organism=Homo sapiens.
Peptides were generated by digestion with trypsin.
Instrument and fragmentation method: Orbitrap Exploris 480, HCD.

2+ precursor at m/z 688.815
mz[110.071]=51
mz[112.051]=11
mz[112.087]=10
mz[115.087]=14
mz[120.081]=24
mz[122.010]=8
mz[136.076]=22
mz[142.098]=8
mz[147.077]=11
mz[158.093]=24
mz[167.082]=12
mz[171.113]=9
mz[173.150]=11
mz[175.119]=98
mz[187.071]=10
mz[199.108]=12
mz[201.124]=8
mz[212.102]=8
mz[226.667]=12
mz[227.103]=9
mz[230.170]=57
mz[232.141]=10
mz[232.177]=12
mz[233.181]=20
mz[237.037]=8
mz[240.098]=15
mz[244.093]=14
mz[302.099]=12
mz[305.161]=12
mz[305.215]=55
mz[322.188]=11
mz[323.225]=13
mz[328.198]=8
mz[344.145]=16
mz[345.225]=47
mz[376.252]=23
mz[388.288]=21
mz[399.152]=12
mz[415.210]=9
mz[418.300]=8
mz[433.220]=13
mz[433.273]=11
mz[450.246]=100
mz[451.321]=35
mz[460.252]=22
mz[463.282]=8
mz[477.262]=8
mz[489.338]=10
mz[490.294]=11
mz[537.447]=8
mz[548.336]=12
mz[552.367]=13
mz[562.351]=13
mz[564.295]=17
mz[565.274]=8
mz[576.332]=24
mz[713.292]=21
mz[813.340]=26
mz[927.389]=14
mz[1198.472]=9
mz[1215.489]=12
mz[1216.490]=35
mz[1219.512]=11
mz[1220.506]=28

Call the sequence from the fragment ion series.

Precursor (2+) at m/z 688.815: neutral mass 1375.615 Da.

y series, read from the C-terminus, starting from water plus a proton (19.018):
y1 175.119: +156.101 = R
y2 322.188: +147.069 = F
y3 450.246: +128.058 = Q
y4 565.274: +115.028 = D
y6 813.340: +248.066 = possibly C(+45.99) + V, or M(+15.99) + T (order not shown)
Between the last y ion and the whole peptide (MH+): 563.28 = a gap that this step does not resolve

Stepping through the b ions from the N-terminus, beginning from a proton (1.007):
b ion 564.295: +563.288 = possibly M + Q, after taking off the terminal +304.21 (order not shown)
b ion 713.292: +148.997 = C(+45.99)
b ion 927.389: +214.097 = possibly D + V (order not shown)
Delta (MH+ - H2O - last b): 431.22 = a gap that this step does not resolve

Joining the ladders at b 713.292 and y 565.274: 99.06 = V

These steps get as far as (563.288 Da)C(+45.99)VDQFR, leaving the gaps open.

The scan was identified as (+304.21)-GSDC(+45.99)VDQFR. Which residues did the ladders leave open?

(+304.21)-GSD weighs 563.288, for the gap of 563.288.
Peptide mass: 1375.619 Da (calculated).

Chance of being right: 0.99
Peaks accounted for: 175.119: y_1, 322.188: y_2, 450.246: y_3, 565.274: y_4, 813.340: y_6, 564.295: b_3, 713.292: b_4, 927.389: b_6, 158.093: y_1-NH3, 305.161: y_2-NH3, 433.220: y_3-NH3, 112.087: imm(R-NH3), 120.081: imm(F), 305.215: cleaved tag